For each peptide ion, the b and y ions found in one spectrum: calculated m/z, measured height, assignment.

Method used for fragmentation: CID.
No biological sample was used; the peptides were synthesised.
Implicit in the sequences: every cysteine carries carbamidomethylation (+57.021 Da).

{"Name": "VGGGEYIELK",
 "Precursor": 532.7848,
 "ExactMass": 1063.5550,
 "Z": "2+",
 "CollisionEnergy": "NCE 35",
 "mz": [157.097, 214.119, 260.197, 271.140, 333.197, 389.239, 400.183, 454.740, 483.251, 502.324, 563.246, 665.387, 676.330, 794.429, 805.373, 851.451, 908.472, 918.457, 965.494],
 "intensity": [7, 5, 21, 3, 1, 23, 18, 10, 10, 21, 7, 57, 16, 15, 22, 19, 100, 15, 96],
 "annotation": ["b2", "b3", "y2", "b4", "y5^2+", "y3", "b5", "y8^2+", "y9^2+", "y4", "b6", "y5", "b7", "y6", "b8", "y7", "y8", "b9", "y9"]}

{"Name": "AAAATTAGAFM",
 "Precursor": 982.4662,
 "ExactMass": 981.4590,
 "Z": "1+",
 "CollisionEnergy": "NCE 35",
 "mz": [297.127, 368.164, 425.185, 487.251, 496.222, 558.288, 597.270, 615.310, 686.347, 698.318, 769.355, 833.415, 840.392, 911.429],
 "intensity": [4, 1, 7, 6, 9, 17, 31, 14, 51, 12, 9, 100, 7, 32],
 "annotation": ["y2", "y3", "y4", "b6", "y5", "b7", "y6", "b8", "b9", "y7", "y8", "b10", "y9", "y10"]}

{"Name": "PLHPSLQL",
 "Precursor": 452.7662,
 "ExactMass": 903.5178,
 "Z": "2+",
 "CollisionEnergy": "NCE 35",
 "mz": [132.102, 260.160, 323.190, 348.203, 373.245, 387.219, 532.288, 557.329, 645.372, 773.430],
 "intensity": [2, 4, 2, 17, 19, 100, 4, 21, 14, 19],
 "annotation": ["y1", "y2", "b6^2+", "b3", "y3", "b7^2+", "b5", "y5", "b6", "b7"]}

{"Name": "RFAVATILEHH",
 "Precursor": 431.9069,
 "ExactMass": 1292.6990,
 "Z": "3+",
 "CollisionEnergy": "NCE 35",
 "mz": [156.077, 268.135, 293.136, 323.687, 324.677, 375.214, 380.229, 410.719, 422.178, 474.282, 535.262, 545.319, 569.822, 646.367, 648.346, 749.394, 759.451],
 "intensity": [24, 17, 7, 10, 17, 17, 12, 10, 26, 17, 100, 31, 17, 40, 19, 5, 21],
 "annotation": ["y1", "y4^2+", "y2", "b6^2+", "y5^2+", "b3", "b7^2+", "y7^2+", "y3", "b4", "y4", "b5", "b10^2+", "b6", "y5", "y6", "b7"]}

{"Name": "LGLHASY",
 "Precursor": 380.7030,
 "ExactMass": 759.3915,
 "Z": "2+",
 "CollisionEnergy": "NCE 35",
 "mz": [171.113, 182.081, 239.108, 269.113, 284.197, 290.166, 324.161, 340.150, 421.256, 477.209, 492.293, 579.325, 590.293, 647.315],
 "intensity": [14, 87, 1, 24, 1, 5, 2, 15, 27, 7, 22, 100, 34, 84],
 "annotation": ["b2", "y1", "y4^2+", "y2", "b3", "b6^2+", "y6^2+", "y3", "b4", "y4", "b5", "b6", "y5", "y6"]}

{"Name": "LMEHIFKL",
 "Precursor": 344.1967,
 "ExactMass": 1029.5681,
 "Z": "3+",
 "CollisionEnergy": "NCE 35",
 "mz": [132.102, 245.132, 256.120, 260.197, 329.208, 393.729, 407.265, 450.244, 459.249, 511.233, 520.349],
 "intensity": [1, 5, 2, 4, 3, 28, 4, 6, 100, 3, 3],
 "annotation": ["y1", "b2", "b4^2+", "y2", "y5^2+", "y6^2+", "y3", "b7^2+", "y7^2+", "b4", "y4"]}